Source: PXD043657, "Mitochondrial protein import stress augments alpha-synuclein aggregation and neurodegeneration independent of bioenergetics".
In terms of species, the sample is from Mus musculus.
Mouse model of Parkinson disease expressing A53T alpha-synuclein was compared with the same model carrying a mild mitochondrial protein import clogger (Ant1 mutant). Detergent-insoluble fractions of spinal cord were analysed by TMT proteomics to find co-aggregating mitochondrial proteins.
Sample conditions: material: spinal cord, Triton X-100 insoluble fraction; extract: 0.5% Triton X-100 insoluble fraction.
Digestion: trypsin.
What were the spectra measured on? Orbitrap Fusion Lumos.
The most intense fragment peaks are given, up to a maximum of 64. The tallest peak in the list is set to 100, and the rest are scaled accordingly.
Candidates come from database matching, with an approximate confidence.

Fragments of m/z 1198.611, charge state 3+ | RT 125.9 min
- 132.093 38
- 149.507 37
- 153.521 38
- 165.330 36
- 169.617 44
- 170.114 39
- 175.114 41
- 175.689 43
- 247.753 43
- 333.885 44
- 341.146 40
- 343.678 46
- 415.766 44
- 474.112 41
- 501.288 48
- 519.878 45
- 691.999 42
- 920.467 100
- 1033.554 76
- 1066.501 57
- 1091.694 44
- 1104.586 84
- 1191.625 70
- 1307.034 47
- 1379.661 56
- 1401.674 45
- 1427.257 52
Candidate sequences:
1. [+229.1629]-EAAYQAGLASPENSEQLIIALEPEAASIYC[+57.0215]R 60%
Precursor neutral mass: 3592.811 Da
Labelled peaks:
341.146  int. PEN
501.288  b3
920.467  b7
1033.554  b8
1066.501  y9
1104.586  b9
1191.625  b10
1379.661  y12